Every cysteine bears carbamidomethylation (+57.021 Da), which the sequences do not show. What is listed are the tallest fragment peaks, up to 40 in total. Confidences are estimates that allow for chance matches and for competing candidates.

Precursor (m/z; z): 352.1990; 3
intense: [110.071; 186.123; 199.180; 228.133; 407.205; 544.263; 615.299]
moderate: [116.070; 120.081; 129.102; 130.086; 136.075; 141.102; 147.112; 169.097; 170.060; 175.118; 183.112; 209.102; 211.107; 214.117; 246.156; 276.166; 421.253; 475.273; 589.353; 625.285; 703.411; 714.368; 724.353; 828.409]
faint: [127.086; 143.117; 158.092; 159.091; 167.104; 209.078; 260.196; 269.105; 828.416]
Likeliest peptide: LLNVAHMTR - 99%
Modified residues: none
Formula: C45H79N15O12S
Precursor error: -0.2 ppm
Cleavages seen: 7 of 8
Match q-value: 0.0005
Stretches of unproven order: none
Interpreted peaks: 110.071 (immonium H), 158.092 (y1-NH3), 175.118 (y1), 186.123 (int NV-CO), 199.180 (a2), 209.102 (int AH), 214.117 (int NV), 228.133 (int LN), 269.105 (int HM), 276.166 (y2), 407.205 (y3), 544.263 (y4), 615.299 (y5), 714.368 (y6), 828.416 (y7)

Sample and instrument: Taxonomy: Saccharomycopsis capsularis. Sample details: strain: CBS7262; material: cells; time: vegetative growth, 3 days; medium: YPD agar. The digestion used trypsin. Instrument for these spectra: Q Exactive. These are deconvoluted peaks, so an ion of higher charge, the precursor included, can appear at its 1+ m/z.